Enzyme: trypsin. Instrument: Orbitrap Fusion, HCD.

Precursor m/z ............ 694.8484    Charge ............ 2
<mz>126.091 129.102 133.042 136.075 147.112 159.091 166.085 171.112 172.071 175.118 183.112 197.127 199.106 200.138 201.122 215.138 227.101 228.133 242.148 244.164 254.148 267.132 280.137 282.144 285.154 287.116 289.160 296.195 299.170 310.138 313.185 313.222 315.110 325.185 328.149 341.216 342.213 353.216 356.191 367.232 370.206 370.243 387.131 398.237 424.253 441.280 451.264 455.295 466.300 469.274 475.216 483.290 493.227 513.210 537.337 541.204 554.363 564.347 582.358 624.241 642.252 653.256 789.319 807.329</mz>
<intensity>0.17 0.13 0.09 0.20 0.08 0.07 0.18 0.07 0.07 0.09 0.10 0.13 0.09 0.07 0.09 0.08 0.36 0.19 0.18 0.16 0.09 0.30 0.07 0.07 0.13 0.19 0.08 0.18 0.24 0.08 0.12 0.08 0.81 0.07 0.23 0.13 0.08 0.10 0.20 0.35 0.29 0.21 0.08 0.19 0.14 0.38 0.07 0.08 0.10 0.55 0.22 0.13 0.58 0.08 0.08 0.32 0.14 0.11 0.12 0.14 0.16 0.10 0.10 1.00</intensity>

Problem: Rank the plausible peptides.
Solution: GALGVAIPGC[Carbamidomethyl]PETF
Probability: 0.99

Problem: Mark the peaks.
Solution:
133.04	immonium C(cam)
166.09	y1
228.13	internal-GVA
242.15	b3
267.13	y2
299.17	b4
310.14	internal-PET-H2O
315.11	internal-PGC[Carbamidomethyl]
328.15	internal-PET
341.22	internal-ALGV
370.24	a5
387.13	internal-C[Carbamidomethyl]PE
398.24	b5
441.28	a6
451.26	b6-H2O
469.27	b6
475.22	y4-H2O
493.23	y4
541.20	internal-PGC[Carbamidomethyl]PE
554.36	a7
564.35	b7-H2O
582.36	b7
642.25	internal-PGC[Carbamidomethyl]PET
653.26	y5
789.32	y7-H2O
807.33	y7

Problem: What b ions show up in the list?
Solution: b3, b4, b5, b6 and b7.